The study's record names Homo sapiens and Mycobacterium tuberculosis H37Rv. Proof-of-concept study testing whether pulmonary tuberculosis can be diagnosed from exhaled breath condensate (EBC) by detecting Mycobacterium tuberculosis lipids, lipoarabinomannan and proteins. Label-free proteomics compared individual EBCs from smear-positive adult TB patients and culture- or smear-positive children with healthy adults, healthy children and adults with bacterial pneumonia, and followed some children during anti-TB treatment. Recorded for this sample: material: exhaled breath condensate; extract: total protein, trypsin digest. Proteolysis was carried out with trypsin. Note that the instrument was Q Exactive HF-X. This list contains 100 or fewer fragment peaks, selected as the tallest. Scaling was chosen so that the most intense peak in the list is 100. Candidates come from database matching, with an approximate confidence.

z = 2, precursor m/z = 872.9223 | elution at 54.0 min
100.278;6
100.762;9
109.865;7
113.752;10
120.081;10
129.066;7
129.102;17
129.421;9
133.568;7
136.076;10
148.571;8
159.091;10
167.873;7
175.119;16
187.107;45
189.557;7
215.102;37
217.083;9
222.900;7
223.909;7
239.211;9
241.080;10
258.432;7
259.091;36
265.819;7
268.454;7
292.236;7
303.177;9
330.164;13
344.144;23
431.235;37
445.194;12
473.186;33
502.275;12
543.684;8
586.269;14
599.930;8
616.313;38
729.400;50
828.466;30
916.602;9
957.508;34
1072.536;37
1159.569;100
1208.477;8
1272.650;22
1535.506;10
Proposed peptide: DVEELSDEVLNAGAQR [secure]
Mods: none
Elemental formula: C71H117N21O30
Calculated monoisotopic mass: 1743.8275 Da
Error: +1.4 ppm
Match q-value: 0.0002
Source protein: Conserved protein (Rv2694c, O07196)
Taxon: Mycobacterium tuberculosis
Observed mass: 1743.830 Da
Assigned peaks: int. AG = 129.066, y1 = 175.119, a2 = 187.107, b2 = 215.102, int. EE-H2O = 241.080, int. EE = 259.091, y2 = 303.177, int. ELS = 330.164, b3 = 344.144, y4 = 431.235, a4 = 445.194, b4 = 473.186, y5 = 502.275, b5 = 586.269, y6 = 616.313, y7 = 729.400, y8 = 828.466, y9 = 957.508, y10 = 1072.536, y11 = 1159.569, y12 = 1272.650